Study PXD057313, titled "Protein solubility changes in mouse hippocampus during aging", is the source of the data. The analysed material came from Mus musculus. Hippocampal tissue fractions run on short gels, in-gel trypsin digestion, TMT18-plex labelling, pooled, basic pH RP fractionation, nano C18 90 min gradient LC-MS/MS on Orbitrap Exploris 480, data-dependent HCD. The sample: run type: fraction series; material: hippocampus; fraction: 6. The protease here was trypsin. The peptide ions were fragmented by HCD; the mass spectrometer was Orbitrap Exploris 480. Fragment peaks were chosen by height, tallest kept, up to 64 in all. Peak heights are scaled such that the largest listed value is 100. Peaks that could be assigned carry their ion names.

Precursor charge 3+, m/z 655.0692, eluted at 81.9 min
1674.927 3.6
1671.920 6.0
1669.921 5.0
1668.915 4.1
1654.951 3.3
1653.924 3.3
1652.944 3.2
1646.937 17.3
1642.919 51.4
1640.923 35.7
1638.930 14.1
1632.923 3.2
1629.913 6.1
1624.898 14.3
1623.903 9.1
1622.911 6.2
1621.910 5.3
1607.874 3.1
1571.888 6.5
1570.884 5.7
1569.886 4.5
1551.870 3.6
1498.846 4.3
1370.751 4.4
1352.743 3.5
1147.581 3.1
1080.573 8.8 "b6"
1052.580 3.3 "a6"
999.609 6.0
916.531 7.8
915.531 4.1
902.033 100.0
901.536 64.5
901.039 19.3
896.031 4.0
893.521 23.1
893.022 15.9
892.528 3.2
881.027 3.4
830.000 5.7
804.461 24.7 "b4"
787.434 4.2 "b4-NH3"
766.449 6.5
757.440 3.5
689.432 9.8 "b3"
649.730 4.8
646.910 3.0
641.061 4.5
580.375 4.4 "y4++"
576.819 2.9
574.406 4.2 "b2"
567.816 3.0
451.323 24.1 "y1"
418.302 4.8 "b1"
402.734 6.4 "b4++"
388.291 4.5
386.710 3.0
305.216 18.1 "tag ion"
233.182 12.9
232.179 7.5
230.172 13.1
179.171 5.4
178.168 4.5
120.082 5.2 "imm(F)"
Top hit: [+304.2071]-LRDDFEK[+304.2071]K[+304.2071]
Chance of being right: 90%
Modifications: a TMTpro tag on the N-terminus, a TMTpro tag on K7 and a TMTpro tag on K8 | Monoisotopic mass: 1962.1720 Da | Mass error: +7.0 ppm | Explained intensity: 17% | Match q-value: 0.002 | Organism: Mus musculus | Measured neutral mass: 1962.186 Da | Order not fixed by the main ion series: F5-E6